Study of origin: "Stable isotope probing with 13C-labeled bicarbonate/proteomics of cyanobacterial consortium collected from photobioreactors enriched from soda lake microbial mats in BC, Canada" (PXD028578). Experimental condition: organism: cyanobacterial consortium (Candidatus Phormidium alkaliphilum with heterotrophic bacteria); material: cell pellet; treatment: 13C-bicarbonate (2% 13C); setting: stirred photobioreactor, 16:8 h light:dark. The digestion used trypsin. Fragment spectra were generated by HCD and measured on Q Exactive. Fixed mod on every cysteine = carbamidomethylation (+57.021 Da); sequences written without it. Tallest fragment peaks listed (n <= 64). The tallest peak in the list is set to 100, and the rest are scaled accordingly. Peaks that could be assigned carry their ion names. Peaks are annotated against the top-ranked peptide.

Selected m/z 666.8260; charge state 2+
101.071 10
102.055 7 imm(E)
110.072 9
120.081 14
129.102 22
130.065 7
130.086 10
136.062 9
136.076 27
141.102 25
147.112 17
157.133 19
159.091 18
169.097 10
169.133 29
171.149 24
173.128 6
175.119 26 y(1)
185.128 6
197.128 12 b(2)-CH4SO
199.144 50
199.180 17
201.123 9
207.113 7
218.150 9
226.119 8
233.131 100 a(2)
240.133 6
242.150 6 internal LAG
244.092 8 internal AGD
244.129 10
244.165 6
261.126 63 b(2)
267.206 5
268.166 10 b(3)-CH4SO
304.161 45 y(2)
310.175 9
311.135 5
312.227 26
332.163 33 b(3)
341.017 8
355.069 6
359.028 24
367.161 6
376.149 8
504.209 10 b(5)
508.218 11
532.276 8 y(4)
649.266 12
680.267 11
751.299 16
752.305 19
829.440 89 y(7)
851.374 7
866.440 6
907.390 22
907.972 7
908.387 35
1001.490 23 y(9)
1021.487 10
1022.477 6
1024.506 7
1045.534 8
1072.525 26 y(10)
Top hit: M[Oxidation]LAGDPSILDER (99%)
PTMs: oxidation on M1
Theoretical neutral mass: 1331.6391 Da
Error: -1.3 ppm
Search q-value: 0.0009
Precursor neutral mass: 1331.637 Da
Termini: one end was not made by the enzyme
Residues the ladder does not order: M1-L2, G4-D5, P6-I8, L9-D10